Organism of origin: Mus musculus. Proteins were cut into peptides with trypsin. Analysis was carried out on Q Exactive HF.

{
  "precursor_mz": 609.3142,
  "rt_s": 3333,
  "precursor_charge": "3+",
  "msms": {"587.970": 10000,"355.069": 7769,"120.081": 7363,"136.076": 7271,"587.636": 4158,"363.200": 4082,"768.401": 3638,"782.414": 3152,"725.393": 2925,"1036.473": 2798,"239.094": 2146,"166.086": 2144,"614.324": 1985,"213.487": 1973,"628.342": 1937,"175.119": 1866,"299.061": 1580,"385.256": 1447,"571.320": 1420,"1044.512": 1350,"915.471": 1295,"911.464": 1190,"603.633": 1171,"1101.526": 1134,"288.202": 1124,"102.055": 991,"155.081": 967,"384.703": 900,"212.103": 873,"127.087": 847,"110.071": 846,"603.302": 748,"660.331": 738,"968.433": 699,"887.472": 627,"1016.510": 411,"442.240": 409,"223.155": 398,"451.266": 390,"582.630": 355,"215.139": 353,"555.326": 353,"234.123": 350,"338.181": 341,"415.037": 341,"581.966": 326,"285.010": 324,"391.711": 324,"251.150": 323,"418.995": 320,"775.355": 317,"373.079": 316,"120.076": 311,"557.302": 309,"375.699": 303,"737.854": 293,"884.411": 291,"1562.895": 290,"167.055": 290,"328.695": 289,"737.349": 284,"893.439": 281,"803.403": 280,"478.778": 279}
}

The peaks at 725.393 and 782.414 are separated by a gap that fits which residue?
A difference of 57.021 is observed; it matches glycine (G), residue mass 57.021.

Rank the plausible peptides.
RGELTGPGFEGPGGEPIR
Estimated probability: 0.99
Could also be: n/a

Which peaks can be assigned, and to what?
175.119 y_1, 288.202 y_2, 385.256 y_3, 571.320 y_5, 628.342 y_6, 725.393 y_7, 363.200 y_7²⁺, 782.414 y_8, 391.711 y_8²⁺, 911.464 y_9, 557.302 b_5, 614.324 b_6, 768.401 b_8, 384.703 b_8²⁺, 915.471 b_9, 1044.512 b_10, 1101.526 b_11, 893.439 y_9-H2O, 375.699 b_8-H2O²⁺, 887.472 a_9, 1016.510 a_10, 603.302 parent-H2O³⁺, 603.633 parent-NH3³⁺, 127.087 internal GP-CO, 155.081 internal GP, 212.103 internal GPG, 215.139 internal LT, 102.055 imm(E), 120.081 imm(F)

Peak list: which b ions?
b5, b6, b8, b9, b10 and b11.

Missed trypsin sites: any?
1: after R1.